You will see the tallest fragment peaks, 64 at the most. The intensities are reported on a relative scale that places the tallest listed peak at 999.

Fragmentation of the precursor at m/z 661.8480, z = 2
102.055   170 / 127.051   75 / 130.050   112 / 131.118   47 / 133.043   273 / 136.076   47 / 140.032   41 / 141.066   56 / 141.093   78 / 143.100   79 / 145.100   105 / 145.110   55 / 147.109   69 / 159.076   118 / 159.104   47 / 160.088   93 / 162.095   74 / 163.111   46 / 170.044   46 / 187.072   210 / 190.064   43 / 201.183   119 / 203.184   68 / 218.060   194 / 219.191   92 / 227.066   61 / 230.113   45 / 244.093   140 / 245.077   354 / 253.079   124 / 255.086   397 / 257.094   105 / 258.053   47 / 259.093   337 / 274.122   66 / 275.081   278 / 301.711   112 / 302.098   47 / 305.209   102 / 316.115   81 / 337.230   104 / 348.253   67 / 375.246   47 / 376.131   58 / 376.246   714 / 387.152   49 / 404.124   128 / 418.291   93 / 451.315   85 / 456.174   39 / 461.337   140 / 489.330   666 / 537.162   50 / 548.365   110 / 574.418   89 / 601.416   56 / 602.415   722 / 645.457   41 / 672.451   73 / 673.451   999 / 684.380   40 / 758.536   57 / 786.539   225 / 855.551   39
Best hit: [+304.2054]-ALLALC[+57.0215]GGED
Confidence: 98%
Modified residues: an iTRAQ 8-plex tag on the N-terminus and carbamidomethylation on C6; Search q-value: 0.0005; Taxon: Homo sapiens
Identified fragments:
102.055   170 <E immonium> / 127.051   75 <unknown> / 130.050   112 <unknown> / 131.118   47 <unknown> / 133.043   273 <C(cam) immonium> / 136.076   47 <unknown> / 140.032   41 <unknown> / 141.066   56 <unknown> / 141.093   78 <unknown> / 143.100   79 <unknown> / 145.100   105 <unknown> / 145.110   55 <unknown> / 147.109   69 <unknown> / 159.076   118 <GE-CO internal> / 159.104   47 <unknown> / 160.088   93 <unknown> / 162.095   74 <unknown> / 163.111   46 <unknown> / 170.044   46 <unknown> / 187.072   210 <GE internal> / 190.064   43 <C[+57.0215]G-CO internal> / 201.183   119 <unknown> / 203.184   68 <unknown> / 218.060   194 <C[+57.0215]G internal> / 219.191   92 <unknown> / 227.066   61 <unknown> / 230.113   45 <unknown> / 244.093   140 <GGE internal> / 245.077   354 <y2-H2O> / 253.079   124 <unknown> / 255.086   397 <unknown> / 257.094   105 <unknown> / 258.053   47 <unknown> / 259.093   337 <unknown> / 274.122   66 <LC[+57.0215] internal> / 275.081   278 <C[+57.0215]GG internal> / 301.711   112 <unknown> / 302.098   47 <y3-H2O> / 305.209   102 <tag ion> / 316.115   81 <unknown> / 337.230   104 <unknown> / 348.253   67 <a1> / 375.246   47 <unknown> / 376.131   58 <unknown> / 376.246   714 <b1> / 387.152   49 <unknown> / 404.124   128 <C[+57.0215]GGE internal> / 418.291   93 <unknown> / 451.315   85 <unknown> / 456.174   39 <unknown> / 461.337   140 <a2> / 489.330   666 <b2> / 537.162   50 <y5> / 548.365   110 <unknown> / 574.418   89 <a3> / 601.416   56 <unknown> / 602.415   722 <b3> / 645.457   41 <a4> / 672.451   73 <unknown> / 673.451   999 <b4> / 684.380   40 <unknown> / 758.536   57 <a5> / 786.539   225 <b5> / 855.551   39 <unknown>

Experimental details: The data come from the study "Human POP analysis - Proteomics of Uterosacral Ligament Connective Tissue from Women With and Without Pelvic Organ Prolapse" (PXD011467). The sample analysed here came from Homo sapiens. Experimental condition: material: uterosacral ligament connective tissue. Protein digestion was performed with trypsin. Which instrument? Q Exactive.